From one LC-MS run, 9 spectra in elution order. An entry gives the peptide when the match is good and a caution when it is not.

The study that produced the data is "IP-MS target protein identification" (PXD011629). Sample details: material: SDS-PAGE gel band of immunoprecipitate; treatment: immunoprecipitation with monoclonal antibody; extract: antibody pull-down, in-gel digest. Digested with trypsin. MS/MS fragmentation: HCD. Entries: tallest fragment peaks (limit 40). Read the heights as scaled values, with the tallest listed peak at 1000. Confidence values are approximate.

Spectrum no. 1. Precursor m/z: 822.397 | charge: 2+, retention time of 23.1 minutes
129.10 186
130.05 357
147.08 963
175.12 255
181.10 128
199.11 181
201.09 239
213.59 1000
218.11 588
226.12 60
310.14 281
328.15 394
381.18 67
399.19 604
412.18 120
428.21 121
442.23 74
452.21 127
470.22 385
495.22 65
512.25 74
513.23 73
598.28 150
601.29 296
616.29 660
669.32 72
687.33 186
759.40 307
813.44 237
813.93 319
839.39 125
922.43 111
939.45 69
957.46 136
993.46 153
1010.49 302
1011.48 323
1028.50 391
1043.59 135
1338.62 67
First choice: QKGDTPASATAPTEAAQ
Conf.: 90%
Mods: none | Chemical formula: C67H110N20O28 | Calculated monoisotopic mass: 1642.7798 Da
Peak assignments: 147.08 is y1, 218.11 is y2, 616.29 is y6, 687.33 is y7, 957.46 is b10, 1028.50 is b11, 130.05 is y1-NH3, 201.09 is y2-NH3, 598.28 is y6-H2O, 669.32 is y7-H2O, 412.18 is b4-NH3, 512.25 is b5-H2O, 513.23 is b5-NH3, 839.39 is b9-NH3, 939.45 is b10-H2O, 1010.49 is b11-H2O, 1011.48 is b11-NH3, 1338.62 is b14-NH3, 181.10 is internal-TP-H2O, 199.11 is internal-TP, 310.14 is internal-PTE-H2O, 328.15 is internal-PTE, 399.19 is internal-APTE, 428.21 is internal-PASAT, 470.22 is internal-PTEAA

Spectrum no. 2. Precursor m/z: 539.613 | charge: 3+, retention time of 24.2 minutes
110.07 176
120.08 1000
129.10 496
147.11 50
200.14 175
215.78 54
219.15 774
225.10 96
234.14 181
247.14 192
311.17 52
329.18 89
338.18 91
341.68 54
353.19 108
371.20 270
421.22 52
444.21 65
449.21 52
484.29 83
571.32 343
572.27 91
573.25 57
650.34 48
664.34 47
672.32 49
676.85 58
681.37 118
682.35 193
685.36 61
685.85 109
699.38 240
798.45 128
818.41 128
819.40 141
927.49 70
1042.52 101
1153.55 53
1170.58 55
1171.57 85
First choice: FVAKEN[Deamidated]EVQSLHSK
Conf.: 98%
Mods: deamidation on N6 | Chemical formula: C71H113N19O24 | Calculated monoisotopic mass: 1615.8206 Da
Peak assignments: 147.11 is y1, 234.14 is y2, 371.20 is y3, 484.29 is y4, 571.32 is y5, 699.38 is y6, 798.45 is y7, 927.49 is y8, 1042.52 is y9, 1171.57 is y10, 650.34 is y11 2+, 685.85 is y12 2+, 247.14 is b2, 819.40 is b7, 129.10 is y1-H2O, 353.19 is y3-H2O, 681.37 is y6-H2O, 682.35 is y6-NH3, 341.68 is y6-NH3 2+, 1153.55 is y10-H2O, 676.85 is y12-H2O 2+, 219.15 is a2, 200.14 is internal-AK, 225.10 is internal-HS, 311.17 is internal-AKE-H2O, 329.18 is internal-AKE, 338.18 is internal-SLH, 444.21 is internal-AKEN[Deamidated], 110.07 is imm. H, 120.08 is imm. F

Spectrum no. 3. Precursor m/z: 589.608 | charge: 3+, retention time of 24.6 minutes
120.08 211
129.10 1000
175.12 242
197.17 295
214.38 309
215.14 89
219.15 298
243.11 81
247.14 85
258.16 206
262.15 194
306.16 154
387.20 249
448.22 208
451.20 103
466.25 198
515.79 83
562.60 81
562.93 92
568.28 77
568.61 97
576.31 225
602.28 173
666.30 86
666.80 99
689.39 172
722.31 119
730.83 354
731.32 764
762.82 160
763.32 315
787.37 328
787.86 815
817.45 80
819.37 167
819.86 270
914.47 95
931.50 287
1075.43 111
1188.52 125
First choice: KIEEVRDAM[Oxidation]EN[Deamidated]EMR
Conf.: 55%
Could also be: KIEEVRDAMEN[Deamidated]EM[Oxidation]R (15%); other (30%)
The fragments leave the site open.
Peak assignments for the leading candidate: 175.12 is y1, 306.16 is y2, 763.32 is y12 2+, 819.86 is y13 2+, 731.32 is b12 2+, 787.86 is y13-CH4SO 2+, 722.31 is b12-H2O 2+, 568.28 is precursor-CH4SO 3+, 568.61 is precursor-CH4SO 3+ 13C

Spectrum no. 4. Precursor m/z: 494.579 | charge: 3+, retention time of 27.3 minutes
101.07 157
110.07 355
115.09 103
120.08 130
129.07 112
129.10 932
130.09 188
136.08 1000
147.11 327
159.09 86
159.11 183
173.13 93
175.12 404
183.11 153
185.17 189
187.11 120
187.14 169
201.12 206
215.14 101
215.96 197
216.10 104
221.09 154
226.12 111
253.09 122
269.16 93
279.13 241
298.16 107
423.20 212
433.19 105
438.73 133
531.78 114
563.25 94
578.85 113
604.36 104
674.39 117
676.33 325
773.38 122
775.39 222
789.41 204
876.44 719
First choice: GAYGASVSDEELKR
Conf.: 90%
Mods: none | Chemical formula: C62H100N18O24 | Calculated monoisotopic mass: 1480.7158 Da
Peak assignments: 175.12 is y1, 674.39 is y5, 789.41 is y6, 876.44 is y7, 438.73 is y7 2+, 531.78 is y9 2+, 129.07 is b2, 101.07 is a2, 216.10 is internal-GAS, 136.08 is imm. Y

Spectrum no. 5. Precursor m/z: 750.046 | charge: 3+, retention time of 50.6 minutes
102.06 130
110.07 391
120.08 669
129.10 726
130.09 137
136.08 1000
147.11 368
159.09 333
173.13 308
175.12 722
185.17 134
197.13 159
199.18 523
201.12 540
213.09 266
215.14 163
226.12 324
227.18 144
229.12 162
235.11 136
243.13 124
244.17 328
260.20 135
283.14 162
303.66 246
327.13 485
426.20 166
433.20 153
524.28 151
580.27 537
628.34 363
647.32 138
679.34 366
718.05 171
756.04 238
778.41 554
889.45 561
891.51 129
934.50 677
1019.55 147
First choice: KGM[Oxidation]SLNLEPDNVGVVVFGNDK
Conf.: 90%
Mods: oxidation on M3 | Chemical formula: C97H158N26O33S | Calculated monoisotopic mass: 2247.1205 Da
Peak assignments: 147.11 is y1, 433.20 is y4, 580.27 is y5, 679.34 is y6, 778.41 is y7, 934.50 is y9, 647.32 is b6, 889.45 is b8, 129.10 is y1-H2O, 130.09 is y1-NH3, 327.13 is internal-PDN, 426.20 is internal-PDNV, 102.06 is imm. E, 120.08 is imm. F

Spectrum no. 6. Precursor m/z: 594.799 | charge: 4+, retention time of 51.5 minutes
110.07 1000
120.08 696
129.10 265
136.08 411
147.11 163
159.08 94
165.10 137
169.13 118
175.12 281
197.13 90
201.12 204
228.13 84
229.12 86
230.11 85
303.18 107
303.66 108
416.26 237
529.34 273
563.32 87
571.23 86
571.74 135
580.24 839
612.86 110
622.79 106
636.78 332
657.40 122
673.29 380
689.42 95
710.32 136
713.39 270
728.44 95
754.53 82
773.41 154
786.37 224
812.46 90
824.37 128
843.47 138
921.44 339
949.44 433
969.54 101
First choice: EREGSFHSNDLFLDAQLLQR at M+1
Conf.: 99%
Mods: none | Chemical formula: C103H159N31O34 | Calculated monoisotopic mass: 2374.1666 Da
Peak assignments: 175.12 is y1, 303.18 is y2, 416.26 is y3, 529.34 is y4, 657.40 is y5, 728.44 is y6, 843.47 is y7, 580.24 is b10 2+, 636.78 is b11 2+, 710.32 is b12 2+, 824.37 is b14 2+, 571.23 is b10-H2O 2+, 201.12 is internal-DL-CO, 229.12 is internal-DL, 110.07 is imm. H, 120.08 is imm. F, 571.74 is b10-H2O 2+ 13C

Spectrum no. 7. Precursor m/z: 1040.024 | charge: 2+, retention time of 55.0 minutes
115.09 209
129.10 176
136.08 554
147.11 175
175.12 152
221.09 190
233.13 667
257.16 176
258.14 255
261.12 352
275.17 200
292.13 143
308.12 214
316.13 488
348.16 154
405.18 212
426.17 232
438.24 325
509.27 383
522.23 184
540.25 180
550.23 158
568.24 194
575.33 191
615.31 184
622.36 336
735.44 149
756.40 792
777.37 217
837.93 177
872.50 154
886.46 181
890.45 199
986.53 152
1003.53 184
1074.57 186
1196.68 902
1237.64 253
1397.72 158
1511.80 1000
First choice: YGSPYPW[Dioxidation]PLNHILAYQK
Conf.: 90%
Mods: dioxidation on W7 | Chemical formula: C100H139N23O26 | Calculated monoisotopic mass: 2078.0262 Da
Peak assignments: 147.11 is y1, 275.17 is y2, 438.24 is y3, 509.27 is y4, 622.36 is y5, 735.44 is y6, 872.50 is y7, 986.53 is y8, 1196.68 is y10, 1511.80 is y12, 756.40 is y12 2+, 837.93 is y13 2+, 886.46 is y14 2+, 221.09 is b2, 308.12 is b3, 405.18 is b4, 568.24 is b5, 129.10 is y1-H2O, 257.16 is y2-H2O, 258.14 is y2-NH3, 1397.72 is y11-NH3, 550.23 is b5-H2O, 777.37 is b13-NH3 2+, 540.25 is a5, 233.13 is internal-PY-CO, 261.12 is internal-PY, 292.13 is internal-YQ, 316.13 is internal-PW[Dioxidation], 348.16 is internal-SPY, 575.33 is internal-PLNHI, 136.08 is imm. Y

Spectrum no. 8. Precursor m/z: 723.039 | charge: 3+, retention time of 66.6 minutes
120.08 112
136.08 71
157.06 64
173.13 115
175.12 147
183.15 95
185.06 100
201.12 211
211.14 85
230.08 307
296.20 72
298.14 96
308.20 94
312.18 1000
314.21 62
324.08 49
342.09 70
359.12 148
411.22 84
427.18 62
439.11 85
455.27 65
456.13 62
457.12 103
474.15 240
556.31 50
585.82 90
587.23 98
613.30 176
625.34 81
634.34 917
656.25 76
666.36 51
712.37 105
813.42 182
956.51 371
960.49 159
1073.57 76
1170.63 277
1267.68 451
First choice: NN[Deamidated]EDISIIPPLFTVSVDHR
Conf.: 65%
Could also be: N[Deamidated]NEDISIIPPLFTVSVDHR (35%)
The fragments leave the site open.
Peak assignments for the leading candidate: 175.12 is y1, 312.18 is y2, 613.30 is y5, 712.37 is y6, 813.42 is y7, 960.49 is y8, 1073.57 is y9, 1170.63 is y10, 585.82 is y10 2+, 1267.68 is y11, 634.34 is y11 2+, 230.08 is b2, 359.12 is b3, 474.15 is b4, 587.23 is b5, 625.34 is y11-H2O 2+, 342.09 is b3-NH3, 456.13 is b4-H2O, 457.12 is b4-NH3, 656.25 is b6-H2O, 173.13 is internal-IS-CO, 183.15 is internal-IP-CO, 201.12 is internal-IS, 211.14 is internal-IP, 296.20 is internal-ISI-H2O, 308.20 is internal-IPP, 314.21 is internal-ISI, 455.27 is internal-PPLF, 556.31 is internal-PPLFT, 120.08 is imm. F

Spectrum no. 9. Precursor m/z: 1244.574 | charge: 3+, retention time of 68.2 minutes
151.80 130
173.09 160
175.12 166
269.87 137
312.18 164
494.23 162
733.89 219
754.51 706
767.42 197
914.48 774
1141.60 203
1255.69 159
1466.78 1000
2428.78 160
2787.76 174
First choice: ATSEEDM[Oxidation]AQDTIIYTDESFTPDLNIFQDVLHR at M+1
Conf.: 60%
Could also be: other (40%)
Peak assignments: 175.12 is y1, 312.18 is y2, 767.42 is y6, 914.48 is y7, 1141.60 is y9, 1466.78 is y12, 733.89 is y12 2+, 173.09 is b2